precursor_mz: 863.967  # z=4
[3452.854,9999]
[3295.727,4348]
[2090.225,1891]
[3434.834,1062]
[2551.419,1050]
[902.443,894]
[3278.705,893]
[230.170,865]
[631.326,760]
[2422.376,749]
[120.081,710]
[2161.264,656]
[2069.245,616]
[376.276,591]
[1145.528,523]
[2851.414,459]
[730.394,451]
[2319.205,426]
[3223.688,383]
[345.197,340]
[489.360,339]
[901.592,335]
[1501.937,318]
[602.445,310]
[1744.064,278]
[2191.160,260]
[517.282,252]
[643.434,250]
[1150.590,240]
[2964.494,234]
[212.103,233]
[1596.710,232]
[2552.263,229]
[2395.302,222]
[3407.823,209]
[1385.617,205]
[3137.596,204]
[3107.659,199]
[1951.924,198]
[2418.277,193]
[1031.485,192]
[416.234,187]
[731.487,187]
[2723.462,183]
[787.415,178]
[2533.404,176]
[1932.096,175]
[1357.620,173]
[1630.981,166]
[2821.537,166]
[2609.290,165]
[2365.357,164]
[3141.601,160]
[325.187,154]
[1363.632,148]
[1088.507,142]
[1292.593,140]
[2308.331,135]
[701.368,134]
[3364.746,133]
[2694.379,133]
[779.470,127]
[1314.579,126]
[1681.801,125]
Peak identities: no assignments
Top candidate: none found
Measured neutral mass: 3451.839 Da

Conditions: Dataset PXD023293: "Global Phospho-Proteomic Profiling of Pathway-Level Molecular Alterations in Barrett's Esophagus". Biological source: Homo sapiens. Conditions of this sample: material: esophageal biopsy; multiplexed: Barrett's esophagus, paired adjacent normal and non-Barrett's control biopsies. Digestion was done with trypsin. Data were collected on Q Exactive HF-X. These are deconvoluted peaks, so an ion of higher charge, the precursor included, can appear at its 1+ m/z.